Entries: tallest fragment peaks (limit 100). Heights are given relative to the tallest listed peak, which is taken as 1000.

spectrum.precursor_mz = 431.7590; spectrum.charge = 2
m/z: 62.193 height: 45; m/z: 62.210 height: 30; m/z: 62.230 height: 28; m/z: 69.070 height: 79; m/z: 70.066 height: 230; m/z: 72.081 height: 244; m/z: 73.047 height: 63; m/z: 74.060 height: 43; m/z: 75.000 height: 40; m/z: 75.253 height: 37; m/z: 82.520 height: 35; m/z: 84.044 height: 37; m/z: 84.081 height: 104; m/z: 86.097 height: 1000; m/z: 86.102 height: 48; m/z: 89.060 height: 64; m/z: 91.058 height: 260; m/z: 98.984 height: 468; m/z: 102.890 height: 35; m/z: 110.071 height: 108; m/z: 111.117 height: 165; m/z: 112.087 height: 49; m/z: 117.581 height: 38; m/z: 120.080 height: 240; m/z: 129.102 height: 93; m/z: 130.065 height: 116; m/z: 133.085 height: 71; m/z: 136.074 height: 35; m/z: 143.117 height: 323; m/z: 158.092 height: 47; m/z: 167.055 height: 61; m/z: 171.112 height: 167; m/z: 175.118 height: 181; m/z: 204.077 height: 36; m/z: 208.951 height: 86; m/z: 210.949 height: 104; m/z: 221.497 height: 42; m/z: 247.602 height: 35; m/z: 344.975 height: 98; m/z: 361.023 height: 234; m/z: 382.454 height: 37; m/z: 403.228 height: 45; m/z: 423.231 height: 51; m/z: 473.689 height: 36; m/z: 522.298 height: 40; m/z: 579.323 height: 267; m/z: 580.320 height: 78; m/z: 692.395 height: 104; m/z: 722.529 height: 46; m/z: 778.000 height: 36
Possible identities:
1. GLLGVTFR (0.98)
Modifications: none
Theoretical neutral mass: 861.5072 Da
Precursor mass error: -4.4 ppm
Bond coverage: 5 of 7
Peak annotations: 86.10 imm. L/I, 143.12 a2, 579.32 y5, 72.08 imm. V, 120.08 imm. F, 175.12 y1, 171.11 b2, 692.40 y6, 423.23 y3, 112.09 imm. R-NH3, 158.09 y1-NH3, 74.06 imm. T, 522.30 y4

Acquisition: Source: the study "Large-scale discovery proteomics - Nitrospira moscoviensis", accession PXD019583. The sample comes from Nitrospira moscoviensis. Digest: trypsin. Source instrument: Q Exactive.